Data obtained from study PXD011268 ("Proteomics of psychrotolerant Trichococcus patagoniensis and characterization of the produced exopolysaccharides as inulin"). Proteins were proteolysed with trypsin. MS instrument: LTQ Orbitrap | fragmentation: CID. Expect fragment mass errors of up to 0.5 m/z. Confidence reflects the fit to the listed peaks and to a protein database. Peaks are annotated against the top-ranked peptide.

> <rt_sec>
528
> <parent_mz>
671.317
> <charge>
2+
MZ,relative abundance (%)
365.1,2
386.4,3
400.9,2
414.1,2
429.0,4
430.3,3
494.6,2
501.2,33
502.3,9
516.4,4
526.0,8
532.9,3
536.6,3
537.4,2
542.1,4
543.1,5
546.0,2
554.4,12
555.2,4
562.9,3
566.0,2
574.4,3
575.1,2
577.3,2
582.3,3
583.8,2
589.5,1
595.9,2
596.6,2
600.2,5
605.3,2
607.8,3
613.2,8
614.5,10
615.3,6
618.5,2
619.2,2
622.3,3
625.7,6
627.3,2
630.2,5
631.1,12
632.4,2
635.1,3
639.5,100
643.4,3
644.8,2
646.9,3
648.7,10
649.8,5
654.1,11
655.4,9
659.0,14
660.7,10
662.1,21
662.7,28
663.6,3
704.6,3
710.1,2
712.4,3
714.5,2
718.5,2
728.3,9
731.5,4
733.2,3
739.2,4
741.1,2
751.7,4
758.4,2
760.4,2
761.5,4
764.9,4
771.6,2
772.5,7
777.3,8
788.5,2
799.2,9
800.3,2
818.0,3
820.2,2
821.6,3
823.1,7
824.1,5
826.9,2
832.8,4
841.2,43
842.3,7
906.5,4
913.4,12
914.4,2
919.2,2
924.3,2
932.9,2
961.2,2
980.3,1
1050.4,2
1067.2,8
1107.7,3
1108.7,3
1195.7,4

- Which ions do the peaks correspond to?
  [(501.2, "y5"), (614.5, "y6 +I"), (799.2, "y8 +GQ"), (913.4, "y9 +N"), (554.4, "y11++ +GH"), (429.0, "b4"), (543.1, "b5 +N"), (600.2, "b6 +G"), (728.3, "b7 +Q"), (841.2, "b8 +I"), (526.0, "b5-NH3"), (662.1, "precursor-H2O++"), (502.3, "y5 isotope"), (800.3, "y8 isotope"), (842.3, "b8 isotope"), (914.4, "y9 isotope")]

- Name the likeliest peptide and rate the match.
  SM(ox)GHNGQIPEGAK (99%)

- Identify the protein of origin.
  6-phospho-beta-glucosidase (C8U37_11658, A0A2T5IFV2), residues 60 to 72.

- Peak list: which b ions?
  b4, b5, b6, b7 and b8.

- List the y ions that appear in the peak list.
  y5, y6, y8, y9 and y11.

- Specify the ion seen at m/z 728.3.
  m/z 728.3, ion b7, the first 7 residues (SMGHNGQ), charge 1+.